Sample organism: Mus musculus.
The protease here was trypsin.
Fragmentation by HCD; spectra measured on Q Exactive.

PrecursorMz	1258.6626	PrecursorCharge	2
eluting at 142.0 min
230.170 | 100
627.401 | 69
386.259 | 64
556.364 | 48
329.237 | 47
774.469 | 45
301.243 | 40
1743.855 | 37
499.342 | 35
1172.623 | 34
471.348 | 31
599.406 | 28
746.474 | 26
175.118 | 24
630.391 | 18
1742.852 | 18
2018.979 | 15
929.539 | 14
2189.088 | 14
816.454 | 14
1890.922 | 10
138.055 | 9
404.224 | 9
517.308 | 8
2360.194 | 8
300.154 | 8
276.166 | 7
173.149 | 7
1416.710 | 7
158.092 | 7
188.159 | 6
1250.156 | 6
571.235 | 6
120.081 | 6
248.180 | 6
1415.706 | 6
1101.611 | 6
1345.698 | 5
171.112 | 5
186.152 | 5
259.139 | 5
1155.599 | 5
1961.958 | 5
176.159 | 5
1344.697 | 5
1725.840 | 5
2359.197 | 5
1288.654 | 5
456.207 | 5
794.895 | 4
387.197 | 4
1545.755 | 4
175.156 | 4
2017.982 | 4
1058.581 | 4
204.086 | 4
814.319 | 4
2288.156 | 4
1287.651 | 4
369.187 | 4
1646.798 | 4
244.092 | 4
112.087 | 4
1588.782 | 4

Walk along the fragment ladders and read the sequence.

The neutral mass is 2515.311 Da for the 2+ precursor at m/z 1258.6626.

Reading from the C-terminal end, the y series starts at water plus a proton (19.018):
y1 175.118: +156.100 = R
y2 276.166: +101.048 = T
y3 404.224: +128.058 = Q
y4 517.308: +113.084 = L/I
y5 630.391: +113.083 = L/I
y? 816.454: +186.063 = a mass that would fit W, or A + D, or E + G
y? 929.539: +113.085 = L/I
y? 1058.581: +129.042 = E
y? 1172.623: +114.042 = N
y? 1287.651: +115.028 = D
y? 1415.706: +128.055 = Q
y? 1742.852: +327.146 = a stretch of undetermined residues
y? 2017.982: +275.130 = a mass that would fit F + Q
Going from the last y ion to the whole peptide (MH+): 498.34 = a mass that would fit L/I + R, after taking off the terminal +229.16

We read the b series from the N-terminus, starting from a proton (1.007):
b1 329.237: +328.230 = V with the terminal +229.16
b2 386.259: +57.022 = G
b3 499.342: +113.083 = L/I
b4 556.364: +57.022 = G
b5 627.401: +71.037 = A
b6 774.469: +147.068 = F
b? 1101.611: +327.142 = a stretch of undetermined residues
b? 1344.697: +243.086 = a mass that would fit D + Q, or E + N, or G + W

Sequence with mass gaps: (+229.16)-VGLGAF[327.142]QDNEL[186.063]LLQTR. L = Leu or Ile.

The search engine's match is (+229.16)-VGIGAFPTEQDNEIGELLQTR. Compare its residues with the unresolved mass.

PTE weighs 327.143, for the gap of 327.142.
GE weighs 186.064, for the gap of 186.063.
Total: 2515.312 Da calculated, 2515.311 Da from the precursor.

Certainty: very high
Fragment matches: 112.087 imm R-NH3 | 120.081 imm F | 158.092 y1-NH3 | 171.112 internal-GI | 175.118 y1 | 230.170 tag ion | 244.092 internal-QD | 259.139 y2-NH3 | 276.166 y2 | 300.154 internal-EIG | 301.243 a1 | 329.237 b1 | 386.259 b2 | 387.197 y3-NH3 | 404.224 y3 | 456.207 internal-PTEQ | 471.348 a3 | 499.342 b3 | 517.308 y4 | 556.364 b4 | 571.235 internal-PTEQD | 599.406 a5 | 627.401 b5 | 630.391 y5 | 746.474 a6 | 774.469 b6 | 816.454 y7 | 929.539 y8 | 1058.581 y9 | 1101.611 b9 | 1155.599 y10-NH3 | 1172.623 y10 | 1250.156 precursor-NH3++ | 1287.651 y11 | 1288.654 y11 M+1 | 1344.697 b11 | 1345.698 b11 M+1 | 1415.706 y12 | 1416.710 y12 M+1 | 1742.852 y15 | 1743.855 y15 M+1 | 2017.982 y18